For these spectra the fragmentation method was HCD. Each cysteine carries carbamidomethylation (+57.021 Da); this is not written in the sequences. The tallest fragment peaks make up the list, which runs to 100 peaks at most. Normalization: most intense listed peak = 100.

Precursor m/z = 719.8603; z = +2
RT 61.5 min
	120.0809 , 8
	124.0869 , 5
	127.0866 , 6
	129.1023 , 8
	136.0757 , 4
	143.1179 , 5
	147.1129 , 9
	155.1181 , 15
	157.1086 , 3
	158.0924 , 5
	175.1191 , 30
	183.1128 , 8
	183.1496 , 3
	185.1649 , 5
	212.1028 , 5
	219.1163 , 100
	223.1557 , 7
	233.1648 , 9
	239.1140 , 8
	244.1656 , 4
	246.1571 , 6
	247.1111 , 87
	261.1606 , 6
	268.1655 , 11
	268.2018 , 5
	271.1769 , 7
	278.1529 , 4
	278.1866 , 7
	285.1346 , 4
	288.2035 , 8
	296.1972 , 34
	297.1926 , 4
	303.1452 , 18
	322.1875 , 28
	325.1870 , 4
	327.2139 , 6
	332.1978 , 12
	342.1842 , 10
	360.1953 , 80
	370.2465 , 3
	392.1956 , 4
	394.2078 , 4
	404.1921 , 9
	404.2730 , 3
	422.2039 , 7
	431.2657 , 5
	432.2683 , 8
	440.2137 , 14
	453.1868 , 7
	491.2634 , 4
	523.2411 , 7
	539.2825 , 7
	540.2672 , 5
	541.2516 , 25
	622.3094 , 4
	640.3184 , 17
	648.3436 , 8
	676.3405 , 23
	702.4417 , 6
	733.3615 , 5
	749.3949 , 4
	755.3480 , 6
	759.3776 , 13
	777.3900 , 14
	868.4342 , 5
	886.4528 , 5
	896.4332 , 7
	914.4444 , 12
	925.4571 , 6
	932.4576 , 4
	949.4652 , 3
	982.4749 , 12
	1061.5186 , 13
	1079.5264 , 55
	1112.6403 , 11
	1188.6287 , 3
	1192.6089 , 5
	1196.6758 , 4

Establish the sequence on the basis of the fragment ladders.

Given a precursor m/z of 719.8603 and a charge of 2+, the neutral mass equals 1437.706 Da.

We read the y series from the C-terminus, starting from water plus a proton (19.018):
y2 303.1452: +284.1274 = a gap that may be F + H (this step gives no order)
y3 404.1921: +101.0469 = T
y4 541.2516: +137.0595 = H
y5 640.3184: +99.0668 = V
y6 755.3480: +115.0296 = D
y7 868.4342: +113.0862 = L/I
y8 925.4571: +57.0229 = G
y9 982.4749: +57.0178 = G
y10 1079.5264: +97.0515 = P
y11 1192.6089: +113.0825 = L/I
From the final y ion to the full peptide (MH+): 246.10 = a gap that may be M(+15.99) + V (this step gives no order)

b series (read from the N-terminus; start 1.007, a proton):
b2 247.1111: +246.1038 = a gap that may be M(+15.99) + V (this step gives no order)
b3 360.1953: +113.0842 = L/I

What the steps support is {246.1038}LPGGLDVHT{284.1274}; they leave the rest open. Any L could be I.

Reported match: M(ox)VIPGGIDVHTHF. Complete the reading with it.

The gap of 246.1038 is M(ox)V, calculated 246.104.
The gap of 284.1274 is HF, calculated 284.127.
Calculated mass 1437.707 Da; observed 1437.706 Da.

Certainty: 0.99
Identified fragments:
* 303.1452 = y2
* 404.1921 = y3
* 541.2516 = y4
* 640.3184 = y5
* 755.3480 = y6
* 868.4342 = y7
* 925.4571 = y8
* 982.4749 = y9
* 1079.5264 = y10
* 540.2672 = y10 2+
* 1192.6089 = y11
* 247.1111 = b2
* 360.1953 = b3
* 285.1346 = y2-H2O
* 523.2411 = y4-H2O
* 622.3094 = y5-H2O
* 1061.5186 = y10-H2O
* 183.1128 = b2-CH4SO
* 296.1972 = b3-CH4SO
* 342.1842 = b3-H2O
* 219.1163 = a2
* 332.1978 = a3
* 212.1028 = int(PGG)
* 239.1140 = int(HT)
* 268.1655 = int(IPG)
* 325.1870 = int(IPGG)
* 440.2137 = int(PGGID)
* 539.2825 = int(PGGIDV)
* 120.0809 = immonium F